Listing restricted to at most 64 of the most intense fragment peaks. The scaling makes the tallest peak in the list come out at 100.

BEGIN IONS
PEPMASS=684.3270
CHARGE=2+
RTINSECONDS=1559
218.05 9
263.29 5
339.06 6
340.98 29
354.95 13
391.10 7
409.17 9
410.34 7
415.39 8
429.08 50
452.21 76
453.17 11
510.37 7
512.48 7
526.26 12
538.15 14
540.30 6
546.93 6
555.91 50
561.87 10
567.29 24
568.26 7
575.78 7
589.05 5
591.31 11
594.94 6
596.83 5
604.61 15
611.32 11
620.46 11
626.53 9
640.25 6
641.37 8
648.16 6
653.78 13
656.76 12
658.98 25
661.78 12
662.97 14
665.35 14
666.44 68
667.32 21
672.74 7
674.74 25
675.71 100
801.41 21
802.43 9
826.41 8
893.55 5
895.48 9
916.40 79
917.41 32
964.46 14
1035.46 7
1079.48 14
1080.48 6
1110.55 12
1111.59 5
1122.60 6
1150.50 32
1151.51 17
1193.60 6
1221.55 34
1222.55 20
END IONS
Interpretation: WASQGRDDYAAK (very high, 99%)
Formula: C59H86N18O20
Error: +9.4 ppm
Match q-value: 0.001
Protein: 6-phosphogluconate dehydrogenase (Decarboxylating) (BAE27_01610, A0A1E7YR05)
Protein's organism: Acidithiobacillus caldus
Peak assignments:
218.05  y2
452.21  y4
567.29  y5
895.48  y8
1110.55  y10
555.91  y10++
591.31  y11++
801.41  b7
916.40  b8
1079.48  b9
540.30  b9++
1150.50  b10
575.78  b10++
1221.55  b11
611.32  b11++
665.35  y6-NH3
546.93  y10-H2O++
1122.60  a10
1193.60  a11
675.71  precursor-H2O++
453.17  y4 M+1
568.26  y5 M+1
802.43  b7 M+1
917.41  b8 M+1
1080.48  b9 M+1
1111.59  y10 M+1
1151.51  b10 M+1
1222.55  b11 M+1

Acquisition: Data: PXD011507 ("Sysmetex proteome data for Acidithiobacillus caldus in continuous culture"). This one is from Acidithiobacillus caldus. Recorded for this sample: strain: DSM 8584; genome: GCF_000175575.2; setting: axenic continuous culture, 38 °C; medium: Mackintosh basal salt medium with 5 mM potassium tetrathionate, pH 2.0. Proteins were proteolysed with trypsin. For these measurements the instrument was LTQ Orbitrap Elite and fragmentation was done by CID. MS2 resolution: low (0.5 m/z tolerance).